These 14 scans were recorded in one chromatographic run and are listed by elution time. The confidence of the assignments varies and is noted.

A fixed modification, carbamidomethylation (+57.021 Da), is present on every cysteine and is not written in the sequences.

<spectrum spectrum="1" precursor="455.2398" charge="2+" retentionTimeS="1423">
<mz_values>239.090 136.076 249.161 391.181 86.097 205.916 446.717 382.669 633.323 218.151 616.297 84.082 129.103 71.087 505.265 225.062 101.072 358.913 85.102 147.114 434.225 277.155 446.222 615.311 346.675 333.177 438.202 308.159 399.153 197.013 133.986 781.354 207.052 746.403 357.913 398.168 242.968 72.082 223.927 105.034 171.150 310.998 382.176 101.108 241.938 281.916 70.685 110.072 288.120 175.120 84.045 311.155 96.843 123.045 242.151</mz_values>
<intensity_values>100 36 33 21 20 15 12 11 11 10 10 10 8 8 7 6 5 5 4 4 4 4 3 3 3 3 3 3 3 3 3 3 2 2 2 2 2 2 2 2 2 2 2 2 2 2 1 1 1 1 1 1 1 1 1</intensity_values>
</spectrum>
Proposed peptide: YIQATDAK
Certainty: 99%
Molecular formula: C40H64N10O14
Error: +5.2 ppm
Explained intensity: 43%
Precursor neutral mass: 908.465 Da
Peaks accounted for: immonium Q-NH3 84.05, immonium K-NH3 84.08, immonium L/I 86.10, immonium Q 101.07, immonium K 101.11, y(1)-H2O+ 129.10, immonium Y 136.08, y(1)+ 147.11, y(2)+ 218.15, a(2)+ 249.16, b(2)+ 277.16, internal-ATD 288.12, y(6)-H2O++ 308.16, y(3)+ 333.18, y(4)+ 434.23, y(5)+ 505.27, y(6)-H2O+ 615.31, y(6)-NH3+ 616.30, y(6)+ 633.32, y(7)+ 746.40

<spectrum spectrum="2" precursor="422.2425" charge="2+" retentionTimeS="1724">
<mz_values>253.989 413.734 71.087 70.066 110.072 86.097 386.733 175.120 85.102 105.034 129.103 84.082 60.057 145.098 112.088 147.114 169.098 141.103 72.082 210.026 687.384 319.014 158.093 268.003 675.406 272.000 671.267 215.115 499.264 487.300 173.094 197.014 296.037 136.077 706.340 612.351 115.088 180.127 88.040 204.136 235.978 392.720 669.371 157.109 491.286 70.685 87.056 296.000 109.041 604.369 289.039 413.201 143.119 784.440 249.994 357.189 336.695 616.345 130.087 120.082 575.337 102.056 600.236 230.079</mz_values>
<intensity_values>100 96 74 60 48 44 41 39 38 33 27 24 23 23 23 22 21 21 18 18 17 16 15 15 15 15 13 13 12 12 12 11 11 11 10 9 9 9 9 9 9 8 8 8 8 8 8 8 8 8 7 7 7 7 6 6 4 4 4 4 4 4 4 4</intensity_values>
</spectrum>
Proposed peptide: RAEAALGR
Certainty: 99%
Molecular formula: C34H62N14O11
Error: -2.1 ppm
Explained intensity: 26%
Precursor neutral mass: 842.470 Da
Peaks accounted for: immonium L/I 86.10, immonium E 102.06, immonium R-NH3 112.09, y(1)-H2O+ 157.11, y(1)-NH3+ 158.09, y(1)+ 175.12, y(2)-NH3+ 215.12, b(3)+ 357.19, parent-NH3++ 413.73, y(5)+ 487.30, b(5)+ 499.26, b(6)+ 612.35, y(6)+ 616.35, b(7)+ 669.37, y(7)+ 687.38

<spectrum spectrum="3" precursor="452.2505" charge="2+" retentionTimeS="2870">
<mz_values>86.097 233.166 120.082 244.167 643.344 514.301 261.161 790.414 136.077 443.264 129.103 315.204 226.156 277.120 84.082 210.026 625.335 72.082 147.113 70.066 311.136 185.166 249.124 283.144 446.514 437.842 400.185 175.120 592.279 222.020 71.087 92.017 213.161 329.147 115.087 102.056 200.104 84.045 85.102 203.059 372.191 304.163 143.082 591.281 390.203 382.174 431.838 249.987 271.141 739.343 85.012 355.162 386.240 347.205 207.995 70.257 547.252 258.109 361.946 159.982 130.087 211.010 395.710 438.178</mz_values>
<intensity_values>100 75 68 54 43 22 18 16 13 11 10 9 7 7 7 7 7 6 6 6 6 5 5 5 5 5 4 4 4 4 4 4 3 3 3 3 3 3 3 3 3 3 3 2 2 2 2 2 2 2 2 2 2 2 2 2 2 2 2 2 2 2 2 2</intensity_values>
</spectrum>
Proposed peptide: LFEAGAAPK
Certainty: 99%
Molecular formula: C42H66N10O12
Error: +0.3 ppm
Explained intensity: 81%
Precursor neutral mass: 902.486 Da
Peaks accounted for: immonium P 70.07, immonium E-H2O 84.05, immonium K-NH3 84.08, immonium L/I 86.10, immonium E 102.06, internal-AA-CO 115.09, immonium F 120.08, y(1)-H2O+ 129.10, y(1)-NH3+ 130.09, internal-AA 143.08, y(1)+ 147.11, internal-AGA 200.10, y(2)-H2O+ 226.16, a(2)+ 233.17, y(2)+ 244.17, internal-FE-CO 249.12, internal-EAG 258.11, b(2)+ 261.16, internal-AGAA 271.14, internal-FE 277.12, y(3)+ 315.20, internal-EAGA 329.15, b(3)-H2O+ 372.19, y(4)+ 386.24, b(3)+ 390.20, y(8)++ 395.71, y(5)+ 443.26, y(6)+ 514.30, y(7)-H2O+ 625.34, y(7)+ 643.34, y(8)+ 790.41

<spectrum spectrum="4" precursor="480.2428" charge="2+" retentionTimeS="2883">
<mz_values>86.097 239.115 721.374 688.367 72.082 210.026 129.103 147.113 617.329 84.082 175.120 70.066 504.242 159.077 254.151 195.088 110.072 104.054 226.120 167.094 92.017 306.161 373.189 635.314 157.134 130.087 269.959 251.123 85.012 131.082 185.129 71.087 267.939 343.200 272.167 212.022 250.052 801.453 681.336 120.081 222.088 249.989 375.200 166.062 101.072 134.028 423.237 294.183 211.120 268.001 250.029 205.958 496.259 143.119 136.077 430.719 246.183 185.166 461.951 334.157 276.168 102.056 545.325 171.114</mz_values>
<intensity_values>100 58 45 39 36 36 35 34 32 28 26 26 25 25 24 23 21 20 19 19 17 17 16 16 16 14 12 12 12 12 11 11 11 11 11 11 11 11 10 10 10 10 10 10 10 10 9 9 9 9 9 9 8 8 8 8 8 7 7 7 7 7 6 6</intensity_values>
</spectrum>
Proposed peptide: THPQFMAK
Certainty: 90%
Molecular formula: C43H66N12O11S
Error: +1.6 ppm
Explained intensity: 30%
Precursor neutral mass: 958.471 Da
Peaks accounted for: immonium P 70.07, immonium K-NH3 84.08, immonium Q 101.07, immonium M 104.05, immonium H 110.07, immonium F 120.08, y(1)-H2O+ 129.10, y(1)-NH3+ 130.09, y(1)+ 147.11, a(2)+ 211.12, b(2)+ 239.12, internal-PQF 373.19, y(4)+ 496.26, y(6)+ 721.37

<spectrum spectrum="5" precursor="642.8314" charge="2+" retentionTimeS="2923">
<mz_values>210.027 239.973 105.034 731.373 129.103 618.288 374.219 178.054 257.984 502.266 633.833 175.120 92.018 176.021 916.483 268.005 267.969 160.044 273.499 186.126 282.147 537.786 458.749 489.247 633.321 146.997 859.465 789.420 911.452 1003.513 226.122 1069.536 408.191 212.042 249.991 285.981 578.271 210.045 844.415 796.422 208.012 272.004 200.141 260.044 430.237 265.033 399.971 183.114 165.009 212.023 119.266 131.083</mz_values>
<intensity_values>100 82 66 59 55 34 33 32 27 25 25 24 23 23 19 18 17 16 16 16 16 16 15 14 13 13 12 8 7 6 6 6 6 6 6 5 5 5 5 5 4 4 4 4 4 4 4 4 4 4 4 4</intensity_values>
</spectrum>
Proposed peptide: (pyro)-QVASGKLEDQAR
Certainty: 99%
Molecular formula: C53H89N17O20
Error: +1.0 ppm
Explained intensity: 35%
Precursor neutral mass: 1283.648 Da
Peaks accounted for: y(1)+ 175.12, a(2)+ 183.11, b(3)+ 282.15, y(3)+ 374.22, b(5)-H2O+ 408.19, y(7)++ 430.24, y(8)++ 458.75, y(4)+ 489.25, y(9)++ 502.27, y(10)++ 537.79, y(5)+ 618.29, parent-H2O++ 633.83, y(6)+ 731.37, b(8)+ 796.42, y(7)+ 859.47, b(9)+ 911.45, y(8)+ 916.48, y(9)+ 1003.51

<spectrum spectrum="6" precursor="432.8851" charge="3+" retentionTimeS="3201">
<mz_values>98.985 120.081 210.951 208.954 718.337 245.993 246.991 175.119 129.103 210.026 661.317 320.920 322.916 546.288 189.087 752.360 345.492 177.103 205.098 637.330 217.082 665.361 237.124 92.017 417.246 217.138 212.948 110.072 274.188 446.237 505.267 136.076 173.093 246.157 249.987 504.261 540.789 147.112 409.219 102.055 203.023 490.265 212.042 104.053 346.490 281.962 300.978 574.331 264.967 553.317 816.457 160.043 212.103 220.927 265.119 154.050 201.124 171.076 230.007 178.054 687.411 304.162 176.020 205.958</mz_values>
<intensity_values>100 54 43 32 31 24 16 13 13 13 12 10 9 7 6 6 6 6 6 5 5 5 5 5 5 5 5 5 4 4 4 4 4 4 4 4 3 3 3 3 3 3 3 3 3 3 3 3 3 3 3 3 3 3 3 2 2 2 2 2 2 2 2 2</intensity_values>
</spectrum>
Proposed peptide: SETYELKAEAR
Certainty: 90%
Molecular formula: C55H89N15O21
Error: -1.8 ppm
Explained intensity: 10%
Precursor neutral mass: 1295.633 Da
Peaks accounted for: immonium E 102.06, immonium Y 136.08, y(1)+ 175.12, a(2)+ 189.09, b(2)+ 217.08, y(2)+ 246.16, y(4)+ 446.24, y(8)++ 490.27, y(9)++ 540.79, y(5)+ 574.33, y(6)+ 687.41, y(7)+ 816.46

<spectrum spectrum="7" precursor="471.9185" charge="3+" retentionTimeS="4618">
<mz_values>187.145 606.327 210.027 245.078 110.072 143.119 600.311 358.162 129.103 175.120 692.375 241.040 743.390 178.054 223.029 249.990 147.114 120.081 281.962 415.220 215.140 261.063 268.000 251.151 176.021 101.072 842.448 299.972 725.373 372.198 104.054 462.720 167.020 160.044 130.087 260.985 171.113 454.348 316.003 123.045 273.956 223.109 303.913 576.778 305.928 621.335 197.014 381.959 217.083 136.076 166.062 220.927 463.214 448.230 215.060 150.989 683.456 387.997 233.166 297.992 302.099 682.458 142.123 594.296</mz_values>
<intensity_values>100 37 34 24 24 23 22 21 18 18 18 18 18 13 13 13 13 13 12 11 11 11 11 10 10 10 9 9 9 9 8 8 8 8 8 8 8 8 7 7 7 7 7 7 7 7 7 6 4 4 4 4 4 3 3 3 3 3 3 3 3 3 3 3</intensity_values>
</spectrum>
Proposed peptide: TIDELVHPYAGAK
Certainty: 90%
Molecular formula: C64H100N16O20
Error: +2.6 ppm
Explained intensity: 39%
Precursor neutral mass: 1412.734 Da
Peaks accounted for: immonium H 110.07, y(1)-H2O+ 129.10, y(1)-NH3+ 130.09, immonium Y 136.08, y(1)+ 147.11, a(2)+ 187.15, b(2)+ 215.14, internal-IDE 358.16, y(7)++ 372.20, y(11)++ 600.31, y(6)+ 606.33, y(7)+ 743.39, y(8)+ 842.45

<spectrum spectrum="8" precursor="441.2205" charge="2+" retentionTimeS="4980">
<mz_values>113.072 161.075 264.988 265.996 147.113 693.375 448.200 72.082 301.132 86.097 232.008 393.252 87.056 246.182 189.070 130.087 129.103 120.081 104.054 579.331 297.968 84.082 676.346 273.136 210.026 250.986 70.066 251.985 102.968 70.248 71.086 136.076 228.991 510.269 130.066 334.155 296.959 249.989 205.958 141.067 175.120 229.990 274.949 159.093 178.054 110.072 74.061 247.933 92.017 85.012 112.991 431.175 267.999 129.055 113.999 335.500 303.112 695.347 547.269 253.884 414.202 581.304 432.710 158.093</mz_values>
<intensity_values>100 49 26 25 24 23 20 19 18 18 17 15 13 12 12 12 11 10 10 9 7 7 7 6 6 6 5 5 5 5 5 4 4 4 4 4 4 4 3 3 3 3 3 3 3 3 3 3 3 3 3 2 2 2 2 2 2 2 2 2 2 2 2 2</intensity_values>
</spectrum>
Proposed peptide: GMNWFVK
Certainty: 99%
Molecular formula: C42H60N10O9S
Error: -0.1 ppm
Explained intensity: 44%
Precursor neutral mass: 880.426 Da
Peaks accounted for: immonium V 72.08, immonium K-NH3 84.08, immonium N 87.06, immonium M 104.05, immonium F 120.08, y(1)-H2O+ 129.10, y(1)-NH3+ 130.09, y(1)+ 147.11, immonium W 159.09, a(2)+ 161.08, b(2)+ 189.07, y(2)+ 246.18, b(3)+ 303.11, y(3)+ 393.25, parent-NH3++ 432.71, internal-NWF 448.20, internal-NWFV 547.27, y(4)+ 579.33, y(5)-NH3+ 676.35, y(5)+ 693.38

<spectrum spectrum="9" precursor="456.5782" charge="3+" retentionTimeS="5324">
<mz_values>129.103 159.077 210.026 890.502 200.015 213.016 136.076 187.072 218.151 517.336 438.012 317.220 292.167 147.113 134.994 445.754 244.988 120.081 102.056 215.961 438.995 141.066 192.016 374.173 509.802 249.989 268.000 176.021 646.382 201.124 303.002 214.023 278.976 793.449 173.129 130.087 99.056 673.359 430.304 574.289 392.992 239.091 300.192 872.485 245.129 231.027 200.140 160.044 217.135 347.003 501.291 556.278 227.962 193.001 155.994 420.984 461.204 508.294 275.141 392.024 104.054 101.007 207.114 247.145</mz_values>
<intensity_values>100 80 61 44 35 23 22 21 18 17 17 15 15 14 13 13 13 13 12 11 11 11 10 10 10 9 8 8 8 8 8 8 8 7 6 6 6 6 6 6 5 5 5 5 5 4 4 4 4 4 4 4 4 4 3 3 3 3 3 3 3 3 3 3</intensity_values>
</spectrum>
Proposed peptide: DAYKPFESLVAK
Certainty: 99%
Molecular formula: C64H98N14O19
Error: -0.4 ppm
Explained intensity: 56%
Precursor neutral mass: 1366.713 Da
Peaks accounted for: immonium E 102.06, immonium F 120.08, y(1)-H2O+ 129.10, y(1)-NH3+ 130.09, immonium Y 136.08, y(1)+ 147.11, a(2)+ 159.08, b(2)+ 187.07, y(2)-H2O+ 200.14, y(2)-NH3+ 201.12, y(2)+ 218.15, y(3)-NH3+ 300.19, y(3)+ 317.22, internal-PFE 374.17, y(4)+ 430.30, y(8)++ 445.75, b(4)-NH3+ 461.20, y(9)-NH3++ 501.29, y(9)++ 509.80, y(5)+ 517.34, internal-PFESL 574.29, y(6)+ 646.38, internal-PFESLV 673.36, y(7)+ 793.45, y(8)-H2O+ 872.49, y(8)+ 890.50

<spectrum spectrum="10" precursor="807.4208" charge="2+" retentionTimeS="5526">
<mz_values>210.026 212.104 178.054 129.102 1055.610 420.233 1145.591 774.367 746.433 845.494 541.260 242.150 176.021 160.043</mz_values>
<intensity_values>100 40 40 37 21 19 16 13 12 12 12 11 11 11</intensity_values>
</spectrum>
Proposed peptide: PNSGLDNAVNVICIK
Certainty: 90%
Molecular formula: C68H116N20O23S
Error: +1.7 ppm
Explained intensity: 38%
Precursor neutral mass: 1612.827 Da
Peaks accounted for: y(1)-H2O+ 129.10, b(2)+ 212.10, y(3)+ 420.23, y(6)+ 746.43, y(7)+ 845.49, y(10)+ 1145.59

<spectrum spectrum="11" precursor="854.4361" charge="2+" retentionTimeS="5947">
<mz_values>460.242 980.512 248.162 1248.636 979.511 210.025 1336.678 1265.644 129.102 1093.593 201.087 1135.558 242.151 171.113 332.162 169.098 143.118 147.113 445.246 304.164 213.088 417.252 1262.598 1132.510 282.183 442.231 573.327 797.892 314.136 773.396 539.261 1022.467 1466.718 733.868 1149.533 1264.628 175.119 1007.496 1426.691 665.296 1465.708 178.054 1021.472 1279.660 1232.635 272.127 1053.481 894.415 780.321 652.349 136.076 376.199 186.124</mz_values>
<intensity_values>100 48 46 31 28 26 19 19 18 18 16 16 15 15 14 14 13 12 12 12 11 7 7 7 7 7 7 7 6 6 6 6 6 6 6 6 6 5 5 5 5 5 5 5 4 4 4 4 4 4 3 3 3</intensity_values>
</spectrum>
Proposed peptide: AGISFGKDDMLIPDTK
Certainty: 90%
Molecular formula: C75H122N18O25S
Error: +1.6 ppm
Explained intensity: 42%
Precursor neutral mass: 1706.858 Da
Peaks accounted for: y(1)-H2O+ 129.10, y(1)+ 147.11, b(3)+ 242.15, y(2)+ 248.16, internal-PDT 314.14, y(4)-H2O+ 442.23, y(4)+ 460.24, y(5)+ 573.33, y(13)++ 733.87, b(10)+ 1022.47, b(11)+ 1135.56, y(11)+ 1232.64, b(12)+ 1248.64, y(13)+ 1466.72
Probably co-isolated: AVAEAGDLPVMIYSNR (2+, m/z 853.43): b(2)+ 171.11, y(1)+ 175.12, y(3)+ 376.20, y(4)+ 539.26, y(5)+ 652.35, y(8)+ 979.51

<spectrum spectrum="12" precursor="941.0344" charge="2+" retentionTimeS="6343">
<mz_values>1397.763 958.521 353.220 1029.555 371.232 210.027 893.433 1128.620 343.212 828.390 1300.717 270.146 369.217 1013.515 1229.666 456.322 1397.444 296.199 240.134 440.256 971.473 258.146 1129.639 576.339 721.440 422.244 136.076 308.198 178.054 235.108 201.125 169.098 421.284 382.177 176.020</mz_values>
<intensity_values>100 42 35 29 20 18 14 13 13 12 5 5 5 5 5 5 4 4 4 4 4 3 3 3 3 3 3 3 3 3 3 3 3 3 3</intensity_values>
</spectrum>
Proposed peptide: LGISLPATVAPAANYVPAR
Certainty: 90%
Molecular formula: C86H141N23O24
Error: +1.2 ppm
Explained intensity: 75%
Precursor neutral mass: 1880.054 Da
Peaks accounted for: immonium Y 136.08, internal-PA 169.10, internal-IS 201.13, internal-GIS 258.15, internal-PAT 270.15, y(3)+ 343.21, b(4)-H2O+ 353.22, internal-SLPA 369.22, b(4)+ 371.23, internal-PATVA 440.26, y(9)+ 958.52, y(10)+ 1029.56, y(11)+ 1128.62, y(12)+ 1229.67, y(13)+ 1300.72, y(14)+ 1397.76

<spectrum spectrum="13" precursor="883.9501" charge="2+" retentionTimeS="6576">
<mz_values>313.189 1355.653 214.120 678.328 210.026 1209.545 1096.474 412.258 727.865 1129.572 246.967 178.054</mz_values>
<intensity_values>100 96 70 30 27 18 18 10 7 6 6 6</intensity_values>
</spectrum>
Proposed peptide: VNVVPEMNDVMHAAIK
Certainty: 60%
Precursor neutral mass: 1765.886 Da
Peaks accounted for: b(2)+ 214.12, b(3)+ 313.19, b(4)+ 412.26, y(12)++ 678.33, y(13)++ 727.87, y(12)+ 1355.65

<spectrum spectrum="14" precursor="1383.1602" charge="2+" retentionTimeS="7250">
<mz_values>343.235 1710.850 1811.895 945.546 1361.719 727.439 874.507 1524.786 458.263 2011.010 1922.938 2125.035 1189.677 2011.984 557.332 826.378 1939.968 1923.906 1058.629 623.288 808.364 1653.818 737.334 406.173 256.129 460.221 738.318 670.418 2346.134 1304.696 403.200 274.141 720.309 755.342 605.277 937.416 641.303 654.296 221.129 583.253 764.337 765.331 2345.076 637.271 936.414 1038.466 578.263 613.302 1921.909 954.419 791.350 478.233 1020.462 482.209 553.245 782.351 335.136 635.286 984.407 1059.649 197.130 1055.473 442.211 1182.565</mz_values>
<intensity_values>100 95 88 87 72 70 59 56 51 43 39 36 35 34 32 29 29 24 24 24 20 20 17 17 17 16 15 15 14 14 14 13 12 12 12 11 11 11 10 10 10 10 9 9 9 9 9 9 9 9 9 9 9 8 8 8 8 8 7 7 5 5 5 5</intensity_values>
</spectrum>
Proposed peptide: TATFGYNAQTGEYGDMIAFGIVDPVK
Certainty: 99%
Molecular formula: C125H185N29O40S
Error: +0.1 ppm
Explained intensity: 82%
Precursor neutral mass: 2764.306 Da
Peaks accounted for: internal-PV 197.13, b(3)-H2O+ 256.13, b(3)+ 274.14, internal-GYN 335.14, y(3)+ 343.24, b(4)-H2O+ 403.20, internal-GYNA 406.17, y(4)+ 458.26, b(5)-H2O+ 460.22, b(5)+ 478.23, internal-FGYN 482.21, y(5)+ 557.33, a(6)+ 613.30, b(6)-H2O+ 623.29, b(6)+ 641.30, y(6)+ 670.42, y(7)+ 727.44, b(7)-H2O+ 737.33, b(7)-NH3+ 738.32, b(7)+ 755.34, b(8)-H2O+ 808.36, b(8)+ 826.38, y(8)+ 874.51, b(9)-NH3+ 937.42, y(9)+ 945.55, b(10)-NH3+ 1038.47, b(10)+ 1055.47, y(10)+ 1058.63, y(11)+ 1189.68, y(12)+ 1304.70, y(13)+ 1361.72, y(14)+ 1524.79, y(15)+ 1653.82, y(16)+ 1710.85, y(17)+ 1811.90, y(18)-NH3+ 1922.94, y(18)+ 1939.97, y(19)+ 2011.01, y(20)+ 2125.04

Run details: Proteins were subjected to digestion with trypsin. Mass spectrometer used: Q Exactive.